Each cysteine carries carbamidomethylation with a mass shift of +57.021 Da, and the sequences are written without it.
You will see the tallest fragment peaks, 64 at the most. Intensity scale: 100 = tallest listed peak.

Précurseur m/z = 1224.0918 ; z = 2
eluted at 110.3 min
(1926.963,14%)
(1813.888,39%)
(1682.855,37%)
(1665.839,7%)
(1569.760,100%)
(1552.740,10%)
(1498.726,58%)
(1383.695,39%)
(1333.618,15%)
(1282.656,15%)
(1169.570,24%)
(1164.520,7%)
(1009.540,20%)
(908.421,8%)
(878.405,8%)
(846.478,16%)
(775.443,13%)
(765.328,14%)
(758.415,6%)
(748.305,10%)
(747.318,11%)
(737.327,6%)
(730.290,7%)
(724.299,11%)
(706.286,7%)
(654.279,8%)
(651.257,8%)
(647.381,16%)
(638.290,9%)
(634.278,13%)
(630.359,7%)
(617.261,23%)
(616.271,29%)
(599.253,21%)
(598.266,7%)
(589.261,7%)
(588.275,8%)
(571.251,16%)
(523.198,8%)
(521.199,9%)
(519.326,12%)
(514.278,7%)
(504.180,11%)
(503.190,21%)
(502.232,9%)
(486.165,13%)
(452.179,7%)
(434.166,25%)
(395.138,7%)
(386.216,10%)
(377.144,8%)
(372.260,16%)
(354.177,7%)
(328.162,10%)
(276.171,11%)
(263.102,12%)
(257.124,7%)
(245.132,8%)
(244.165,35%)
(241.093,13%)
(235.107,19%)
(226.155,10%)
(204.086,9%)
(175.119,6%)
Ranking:
#1 DFNGSLMLADTLCYAQQFKPK (confident)
Modifications: only the fixed ones
Formula: C109H167N27O33S2
Calculated mass: 2446.1661 Da
Error: +1.2 ppm
Identified fragments: 244.165 [y2+], 372.260 [y3+], 519.326 [y4+], 647.381 [y5+], 775.443 [y6+], 846.478 [y7+], 1009.540 [y8+], 1169.570 [y9+], 1282.656 [y10+], 1383.695 [y11+], 1498.726 [y12+], 1569.760 [y13+], 1682.855 [y14+], 1813.888 [y15+], 1926.963 [y16+], 263.102 [b2+], 377.144 [b3+], 434.166 [b4+], 521.199 [b5+], 634.278 [b6+], 765.328 [b7+], 878.405 [b8+], 226.155 [y2-H2O+], 630.359 [y5-NH3+], 758.415 [y6-NH3+], 1552.740 [y13-NH3+], 1665.839 [y14-NH3+], 503.190 [b5-H2O+], 616.271 [b6-H2O+], 617.261 [b6-NH3+], 747.318 [b7-H2O+], 748.305 [b7-NH3+], 235.107 [a2+], 737.327 [a7+], 245.132 [LM internal], 257.124 [QQ internal], 276.171 [FK internal], 328.162 [AQQ internal], 395.138 [CYA internal], 523.198 [CYAQ internal]

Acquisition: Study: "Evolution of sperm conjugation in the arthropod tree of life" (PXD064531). The sample: organism: Cuerna striata; material: spermatostyles (pooled from several males); extract: SDS-PAGE gel slice, in-gel tryptic digest; fraction: gel slice 3. enzyme=trypsin. These spectra were measured on Orbitrap Fusion Lumos.